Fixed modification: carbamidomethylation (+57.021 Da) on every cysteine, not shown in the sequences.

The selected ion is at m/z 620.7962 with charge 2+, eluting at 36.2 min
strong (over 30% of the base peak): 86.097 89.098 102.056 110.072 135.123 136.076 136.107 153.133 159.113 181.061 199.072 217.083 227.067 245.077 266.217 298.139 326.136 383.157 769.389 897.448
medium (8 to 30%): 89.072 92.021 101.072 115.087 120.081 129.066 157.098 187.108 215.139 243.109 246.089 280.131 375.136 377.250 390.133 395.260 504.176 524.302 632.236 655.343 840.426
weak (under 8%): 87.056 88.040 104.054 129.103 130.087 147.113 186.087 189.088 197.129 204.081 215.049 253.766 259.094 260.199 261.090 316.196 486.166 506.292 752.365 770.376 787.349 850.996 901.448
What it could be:
* EDVGANMEEIK(+6.02)	very strong, 99%
Modified residues: a heavy SILAC label on K11; Elemental formula: C44[13C]6H83N13O21S; Theoretical neutral mass: 1239.5748 Da; Precursor error: +2.4 ppm; Backbone bonds with an ion: 9 of 10; Order not shown by the fragments: E1-D2
What each peak is:
- 86.097: imm(L/I)
- 87.056: imm(N)
- 88.040: imm(D)
- 101.072: int GA-CO
- 102.056: a1
- 104.054: imm(M)
- 129.066: int GA
- 129.103: int VG-CO
- 135.123: y1-H2O
- 136.107: y1-NH3
- 153.133: y1
- 157.098: int VG
- 186.087: int AN
- 217.083: a2
- 227.067: b2-H2O
- 243.109: int GAN
- 245.077: b2
- 246.089: int NM
- 259.094: int EE
- 261.090: int ME
- 266.217: y2
- 326.136: b3-H2O
- 375.136: int NME
- 377.250: y3-H2O
- 383.157: b4-H2O
- 390.133: int MEE
- 395.260: y3
- 504.176: int NMEE
- 506.292: y4-H2O
- 524.302: y4
- 655.343: y5
- 752.365: y6-NH3
- 769.389: y6
- 840.426: y7
- 897.448: y8

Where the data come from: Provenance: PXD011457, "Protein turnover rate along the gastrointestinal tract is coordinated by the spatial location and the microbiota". Source organism: Mus musculus. For digestion, trypsin was used. Fragmentation type: HCD.